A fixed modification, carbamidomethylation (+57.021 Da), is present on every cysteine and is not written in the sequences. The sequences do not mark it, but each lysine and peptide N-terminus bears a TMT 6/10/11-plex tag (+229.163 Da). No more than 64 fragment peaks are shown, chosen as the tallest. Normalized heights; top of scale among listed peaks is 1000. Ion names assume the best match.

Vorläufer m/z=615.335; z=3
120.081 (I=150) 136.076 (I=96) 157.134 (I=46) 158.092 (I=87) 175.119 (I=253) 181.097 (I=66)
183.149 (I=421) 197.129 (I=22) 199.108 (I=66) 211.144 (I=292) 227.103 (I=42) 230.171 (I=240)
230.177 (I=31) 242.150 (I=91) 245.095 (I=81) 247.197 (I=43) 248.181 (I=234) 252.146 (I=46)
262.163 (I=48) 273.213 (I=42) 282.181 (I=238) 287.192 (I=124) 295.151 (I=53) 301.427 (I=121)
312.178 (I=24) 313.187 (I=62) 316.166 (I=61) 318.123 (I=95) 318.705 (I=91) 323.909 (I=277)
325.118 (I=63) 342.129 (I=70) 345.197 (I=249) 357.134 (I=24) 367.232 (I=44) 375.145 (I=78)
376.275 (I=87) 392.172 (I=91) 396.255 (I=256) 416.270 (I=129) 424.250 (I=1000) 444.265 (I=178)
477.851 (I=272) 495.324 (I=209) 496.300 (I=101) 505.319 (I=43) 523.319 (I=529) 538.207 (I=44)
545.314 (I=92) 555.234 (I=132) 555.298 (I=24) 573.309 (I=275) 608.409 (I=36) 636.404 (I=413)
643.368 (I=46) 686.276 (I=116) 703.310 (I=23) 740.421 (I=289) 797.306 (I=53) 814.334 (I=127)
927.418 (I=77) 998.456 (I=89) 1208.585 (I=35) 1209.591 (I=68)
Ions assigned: y1 +R 175.119, y3 +GC 392.172, y4 +Y 555.234, y5 +M 686.276, y6 +Q 814.334, y7 +L 927.418, y8 +A 998.456, y10 +PL 1208.585, b1 +G 287.192, b2 +H 424.250, b3 +V 523.319, b3²⁺ 262.163, b4 +L 636.404, b4²⁺ 318.705, b5²⁺ +P 367.232, y1-NH3 158.092, y2-NH3 318.123, y3-NH3 375.145, y4-NH3 538.207, y6-NH3 797.306, a2 396.255, a3 495.324, a4 608.409, internal LP-CO 183.149, internal LP 211.144, internal LQ 242.150, internal PLA 282.181, internal ALQ 313.187, Y immonium 136.076, cleaved tag 230.171
Peptide: GHVLPLALQMYGCR
ID confidence: 99%
Mods: only the fixed ones
Calculated monoisotopic mass: 1842.9800 Da
Explained intensity: 61%
Bonds covered: 12 of 13
From protein: Pumilio homolog 2 (Pum2, Q80U58)
Protein positions: 801-814
Measured neutral mass: 1842.983 Da
Residues the ladder does not order: G12-C13

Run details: The sample material stems from Mus musculus. Insoluble proteome of hippocampus from 12-month-old wild-type and N40K transgenic mice (splicing-related Alzheimer's disease model) was profiled to find protein changes in insoluble fractions. Samples were TMT-multiplexed and fractionated by basic pH reverse-phase chromatography before LC-MS/MS. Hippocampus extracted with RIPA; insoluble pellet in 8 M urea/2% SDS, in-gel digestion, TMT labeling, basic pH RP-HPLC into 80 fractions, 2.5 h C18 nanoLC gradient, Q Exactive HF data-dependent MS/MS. Digestion: trypsin. Peptides were fragmented with HCD and the spectra were recorded on Q Exactive HF.